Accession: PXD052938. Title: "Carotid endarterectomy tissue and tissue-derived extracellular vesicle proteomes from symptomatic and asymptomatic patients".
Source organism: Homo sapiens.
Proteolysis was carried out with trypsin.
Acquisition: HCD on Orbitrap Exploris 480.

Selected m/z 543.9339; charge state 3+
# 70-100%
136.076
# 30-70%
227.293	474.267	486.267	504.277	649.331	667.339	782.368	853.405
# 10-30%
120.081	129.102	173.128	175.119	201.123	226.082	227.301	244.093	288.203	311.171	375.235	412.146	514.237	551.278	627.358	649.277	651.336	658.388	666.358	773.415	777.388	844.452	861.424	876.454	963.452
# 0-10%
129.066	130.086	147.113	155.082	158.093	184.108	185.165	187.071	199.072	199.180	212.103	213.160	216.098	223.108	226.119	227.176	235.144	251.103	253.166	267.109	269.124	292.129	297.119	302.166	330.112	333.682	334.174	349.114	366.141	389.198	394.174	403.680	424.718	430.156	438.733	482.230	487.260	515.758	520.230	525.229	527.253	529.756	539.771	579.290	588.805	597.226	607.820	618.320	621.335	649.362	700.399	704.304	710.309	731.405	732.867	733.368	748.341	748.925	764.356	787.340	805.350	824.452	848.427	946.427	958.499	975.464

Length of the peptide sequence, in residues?
Its length is 13 residues.

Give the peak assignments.
175.119 (y1 +R), 288.203 (y2 +L), 375.235 (y3 +S), 504.277 (y4 +E), 667.339 (y5 +Y), 334.174 (y5^2), 782.368 (y6 +D), 853.405 (y7 +A), 486.267 (b4), 649.331 (b5 +Y), 777.388 (b6 +Q), 389.198 (b6^2), 848.427 (b7 +A), 424.718 (b7^2), 963.452 (b8 +D), 482.230 (b8^2), 158.093 (y1-17), 764.356 (y6-18), 253.166 (b2-17), 946.427 (b8-17), 621.335 (a5), 173.128 (int SL-28), 187.071 (int AD), 201.123 (int SL), 292.129 (int YQ), 136.076 (imm Y)

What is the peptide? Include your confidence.
LRSEYQADYESLR, confident

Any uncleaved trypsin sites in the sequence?
1 left uncut: after R2.

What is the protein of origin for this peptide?
Apolipoprotein B-100 (APOB, P04114), residues 1598 to 1610.

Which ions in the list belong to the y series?
y1, y2, y3, y4, y5, y6 and y7.

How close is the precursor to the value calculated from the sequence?
Theory gives m/z 543.9338; the error is then +0.3 ppm.